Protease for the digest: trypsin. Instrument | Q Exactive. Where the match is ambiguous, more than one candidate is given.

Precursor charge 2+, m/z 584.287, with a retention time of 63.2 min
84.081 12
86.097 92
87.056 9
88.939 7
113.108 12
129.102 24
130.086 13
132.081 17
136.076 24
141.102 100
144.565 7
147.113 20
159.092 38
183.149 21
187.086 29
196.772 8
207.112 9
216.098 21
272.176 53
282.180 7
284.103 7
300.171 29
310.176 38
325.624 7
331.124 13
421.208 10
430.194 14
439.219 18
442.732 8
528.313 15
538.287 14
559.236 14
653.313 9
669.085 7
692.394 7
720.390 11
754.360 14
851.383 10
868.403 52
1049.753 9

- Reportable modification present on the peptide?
  No, nothing to report.

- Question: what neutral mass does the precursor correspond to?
  1166.559 Da. Working: subtract the proton mass 1.00728 from the m/z, then multiply by 2.

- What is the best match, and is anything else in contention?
  LWNTDVEYK
Chance of being right: 99%
Alternatives: none

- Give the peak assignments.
  y1 (147.11), y2 (310.18), y3 (439.22), y4 (538.29), y5 (653.31), y6 (754.36), y7 (868.40), b2 (300.17), y1-18 (129.10), y1-17 (130.09), y3-18 (421.21), y7-17 (851.38), a2 (272.18), internal-NT (216.10), internal-NTD (331.12), internal-NTDV (430.19), imm. K-17 (84.08), imm. L/I (86.10), imm. N (87.06), imm. Y (136.08), imm. W (159.09)

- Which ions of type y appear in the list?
  y1, y2, y3, y4, y5, y6 and y7.